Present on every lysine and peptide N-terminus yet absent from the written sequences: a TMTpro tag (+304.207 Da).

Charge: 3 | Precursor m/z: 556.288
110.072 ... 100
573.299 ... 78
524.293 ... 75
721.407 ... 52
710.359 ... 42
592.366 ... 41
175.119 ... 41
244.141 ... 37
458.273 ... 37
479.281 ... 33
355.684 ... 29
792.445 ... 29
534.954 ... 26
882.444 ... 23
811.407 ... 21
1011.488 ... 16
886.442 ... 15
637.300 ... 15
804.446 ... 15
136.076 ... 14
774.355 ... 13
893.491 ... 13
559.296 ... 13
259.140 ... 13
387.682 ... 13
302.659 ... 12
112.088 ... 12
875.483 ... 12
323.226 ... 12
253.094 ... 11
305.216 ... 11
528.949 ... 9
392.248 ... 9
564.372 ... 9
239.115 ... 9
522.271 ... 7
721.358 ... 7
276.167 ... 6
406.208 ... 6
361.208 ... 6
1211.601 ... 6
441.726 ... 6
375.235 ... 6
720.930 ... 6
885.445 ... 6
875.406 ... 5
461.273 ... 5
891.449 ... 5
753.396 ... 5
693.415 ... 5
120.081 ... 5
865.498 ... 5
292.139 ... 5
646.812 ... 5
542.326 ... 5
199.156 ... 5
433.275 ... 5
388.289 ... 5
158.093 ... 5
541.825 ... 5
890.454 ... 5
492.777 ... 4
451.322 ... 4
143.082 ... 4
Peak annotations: 175.12 is y1 +R | 276.17 is y2 +T | 375.24 is y3 +V | 522.27 is y4 +M[Oxidation] | 637.30 is y5 +D | 774.36 is y6 +H | 387.68 is y6^2 | 875.41 is y7 +T | 392.25 is b1 +S | 479.28 is b2 +S | 592.37 is b3 +L | 721.41 is b4 +E | 792.45 is b5 +A | 893.49 is b6 +T | 573.30 is b8^2 +HD | 646.81 is b9^2 +M[Oxidation] | 158.09 is y1-NH3 | 259.14 is y2-NH3 | 458.27 is y4-CH4SO | 710.36 is y6-CH4SO | 355.68 is y6-CH4SO^2 | 811.41 is y7-CH4SO | 882.44 is y8-CH4SO | 1011.49 is y9-CH4SO | 1211.60 is y11-CH4SO | 461.27 is b2-H2O | 875.48 is b6-H2O | 564.37 is a3 | 693.42 is a4 | 865.50 is a6 | 534.95 is precursor-CH4SO^3 | 239.12 is int(TH) | 253.09 is int(HD) | 110.07 is imm(H) | 112.09 is imm(R-NH3) | 305.22 is tag ion
Top hit: SSLEATHDM[Oxidation]VTR (prob. 0.99)
Molecular formula: C62[13C]7H116N18[15N]2O25S; Calculated mass: 1665.8317 Da; Intensity explained: 72%; Backbone bonds with an ion: 11 of 11; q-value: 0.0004; Source protein: Microtubule-actin cross-linking factor 1, isoforms 1/2/3/4 (Macf1, Q9QXZ0); Position in protein: 4129-4140

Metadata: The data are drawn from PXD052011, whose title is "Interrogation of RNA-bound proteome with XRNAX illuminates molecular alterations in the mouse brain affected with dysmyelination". The sample comes from Mus musculus. Recorded for this sample: material: whole brain. Proteolysis: trypsin. Spectra were acquired by HCD fragmentation; the instrument was Q Exactive HF-X.